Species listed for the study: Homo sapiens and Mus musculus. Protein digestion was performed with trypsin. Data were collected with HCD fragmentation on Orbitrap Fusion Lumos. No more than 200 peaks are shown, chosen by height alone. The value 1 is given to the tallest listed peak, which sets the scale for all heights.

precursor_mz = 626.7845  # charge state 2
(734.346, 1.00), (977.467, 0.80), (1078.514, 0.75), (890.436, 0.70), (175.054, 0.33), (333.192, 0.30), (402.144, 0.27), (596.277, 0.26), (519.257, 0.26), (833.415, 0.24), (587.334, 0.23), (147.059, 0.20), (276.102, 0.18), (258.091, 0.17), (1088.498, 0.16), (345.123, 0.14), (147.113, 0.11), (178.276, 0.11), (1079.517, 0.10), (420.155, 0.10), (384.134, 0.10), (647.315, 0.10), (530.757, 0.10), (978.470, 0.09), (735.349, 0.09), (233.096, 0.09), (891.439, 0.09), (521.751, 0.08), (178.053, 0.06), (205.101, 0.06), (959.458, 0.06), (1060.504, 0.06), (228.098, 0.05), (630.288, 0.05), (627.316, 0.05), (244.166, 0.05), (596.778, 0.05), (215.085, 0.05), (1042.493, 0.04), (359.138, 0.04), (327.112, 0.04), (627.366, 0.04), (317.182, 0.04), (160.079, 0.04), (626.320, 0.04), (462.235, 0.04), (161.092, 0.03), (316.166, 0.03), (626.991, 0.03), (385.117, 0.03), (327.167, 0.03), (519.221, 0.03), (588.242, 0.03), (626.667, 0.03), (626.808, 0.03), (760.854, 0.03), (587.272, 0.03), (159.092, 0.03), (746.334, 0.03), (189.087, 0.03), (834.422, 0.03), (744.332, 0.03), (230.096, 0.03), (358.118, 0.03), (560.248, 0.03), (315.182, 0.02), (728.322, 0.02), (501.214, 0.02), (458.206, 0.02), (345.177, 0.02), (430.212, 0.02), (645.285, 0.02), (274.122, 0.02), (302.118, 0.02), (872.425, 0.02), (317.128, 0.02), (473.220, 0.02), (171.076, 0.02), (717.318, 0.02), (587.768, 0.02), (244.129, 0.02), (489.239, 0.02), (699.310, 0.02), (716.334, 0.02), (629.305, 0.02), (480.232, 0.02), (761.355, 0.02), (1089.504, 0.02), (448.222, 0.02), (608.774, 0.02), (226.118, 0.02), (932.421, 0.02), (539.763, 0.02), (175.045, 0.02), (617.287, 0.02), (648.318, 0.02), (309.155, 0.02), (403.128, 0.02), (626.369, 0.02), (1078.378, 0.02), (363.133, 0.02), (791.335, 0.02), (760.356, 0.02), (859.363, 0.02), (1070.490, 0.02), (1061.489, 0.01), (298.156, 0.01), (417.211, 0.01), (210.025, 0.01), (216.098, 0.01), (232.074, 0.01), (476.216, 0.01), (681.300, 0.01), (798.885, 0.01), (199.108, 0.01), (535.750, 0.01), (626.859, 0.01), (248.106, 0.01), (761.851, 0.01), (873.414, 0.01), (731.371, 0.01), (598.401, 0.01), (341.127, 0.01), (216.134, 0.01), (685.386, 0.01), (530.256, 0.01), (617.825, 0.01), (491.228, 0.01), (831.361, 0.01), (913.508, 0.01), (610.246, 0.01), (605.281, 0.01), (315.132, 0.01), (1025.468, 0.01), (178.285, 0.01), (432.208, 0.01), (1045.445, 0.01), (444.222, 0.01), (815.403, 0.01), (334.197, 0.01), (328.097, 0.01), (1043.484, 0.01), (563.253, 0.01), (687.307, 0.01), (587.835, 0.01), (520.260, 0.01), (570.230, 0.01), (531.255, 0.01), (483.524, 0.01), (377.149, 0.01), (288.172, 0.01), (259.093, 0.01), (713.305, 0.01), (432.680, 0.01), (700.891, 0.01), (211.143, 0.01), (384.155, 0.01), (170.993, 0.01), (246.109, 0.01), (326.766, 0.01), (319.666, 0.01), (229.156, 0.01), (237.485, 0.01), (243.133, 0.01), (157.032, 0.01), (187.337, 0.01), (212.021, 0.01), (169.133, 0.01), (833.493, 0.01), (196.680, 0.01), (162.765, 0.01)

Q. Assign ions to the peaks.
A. 734.346 y6 | 977.467 y9 | 1078.514 y10 | 890.436 y8 | 175.054 b1 | 333.192 y2 | 402.144 b4-H2O | 519.257 y4 | 833.415 y7 | 147.059 a1 | 276.102 b2 | 258.091 b2-H2O | 345.123 b3-H2O | 147.113 y1 | 1079.517 y10 13C | 420.155 b4 | 647.315 y5 | 530.757 y10-H2O^2+ | 978.470 y9 13C | 735.349 y6 13C | 891.439 y8 13C | 959.458 y9-H2O | 1060.504 y10-H2O | 228.098 internal-TSG-H2O | 630.288 y5-NH3 | 462.235 y3 | 161.092 internal-TS-CO | 316.166 y2-NH3 | 519.221 b5 | 588.242 b6-H2O | 159.092 immonium W | 189.087 internal-TS | 834.422 y7 13C | 315.182 y2-H2O | 501.214 b5-H2O | 345.177 internal-TSGV | 872.425 y8-H2O | 171.076 internal-TS-H2O | 717.318 y6-NH3 | 244.129 internal-SGV | 489.239 y9^2+ | 716.334 y6-H2O | 629.305 y5-H2O | 480.232 y9-H2O^2+ | 226.118 internal-SGV-H2O | 539.763 y10^2+ | 648.318 y5 13C | 363.133 b3 | 791.335 b8 | 1061.489 y10-NH3 | 417.211 y7^2+ | 216.098 internal-SQ | 248.106 a2 | 873.414 y8-NH3 | 491.228 a5 | 315.132 internal-QGE | 444.222 y3-H2O | 815.403 y7-H2O | 334.197 y2 13C | 520.260 y4 13C | 531.255 y10-H2O^2+ 13C | 259.093 b2-H2O 13C | 246.109 internal-TSG

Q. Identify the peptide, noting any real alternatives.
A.
1. (carb)-MTSGVSQGEWK	0.85

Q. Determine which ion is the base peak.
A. mz=734.346; ion=y6; description=the last 6 residues (SQGEWK), charge 1+

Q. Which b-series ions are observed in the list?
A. b1, b2, b3, b4, b5 and b8.

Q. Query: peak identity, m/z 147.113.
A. m/z 147.113 is y1: the last residue (K), charge 1+.